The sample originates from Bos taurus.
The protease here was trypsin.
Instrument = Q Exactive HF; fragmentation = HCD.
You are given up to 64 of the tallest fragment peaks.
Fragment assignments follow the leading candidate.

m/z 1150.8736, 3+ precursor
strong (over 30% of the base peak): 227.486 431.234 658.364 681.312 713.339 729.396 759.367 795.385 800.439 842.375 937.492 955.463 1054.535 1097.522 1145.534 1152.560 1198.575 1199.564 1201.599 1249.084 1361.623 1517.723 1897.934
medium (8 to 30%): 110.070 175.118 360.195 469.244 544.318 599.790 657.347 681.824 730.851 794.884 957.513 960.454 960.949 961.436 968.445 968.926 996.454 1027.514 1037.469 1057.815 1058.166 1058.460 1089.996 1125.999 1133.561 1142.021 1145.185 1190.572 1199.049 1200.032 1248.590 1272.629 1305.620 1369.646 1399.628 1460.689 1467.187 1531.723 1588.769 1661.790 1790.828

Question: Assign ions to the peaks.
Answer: 110.070: H immonium; 175.118: y1; 360.195: y3; 431.234: y4; 469.244: y9²⁺; 544.318: y5; 599.790: y11²⁺; 658.364: y6; 681.312: y12²⁺; 713.339: b6; 729.396: y7; 730.851: b13²⁺; 759.367: y14²⁺; 794.884: y15²⁺; 795.385: y15²⁺ 13C; 800.439: y8; 842.375: b7; 937.492: y9; 955.463: b8; 960.454: y18²⁺; 960.949: y18²⁺ 13C; 1037.469: y20-H2O²⁺; 1054.535: b9; 1089.996: y21²⁺; 1097.522: y10; 1145.185: p-NH3³⁺; 1198.575: y11; 1199.049: y23²⁺; 1201.599: b10; 1248.590: y24²⁺; 1249.084: y24²⁺ 13C; 1272.629: b11; 1361.623: y12; 1369.646: y26²⁺; 1460.689: b13; 1517.723: y14; 1531.723: b14; 1588.769: y15; 1790.828: y17

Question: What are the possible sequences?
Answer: VYQQGHELVFASTAESDAGVYTC(cam)HAANLAGQR
Probability correct: 99%
Could also be: none

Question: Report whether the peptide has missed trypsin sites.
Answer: No site was missed.

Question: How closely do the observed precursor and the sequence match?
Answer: Using the theoretical m/z of 1150.8759, one obtains an error of -2.0 ppm.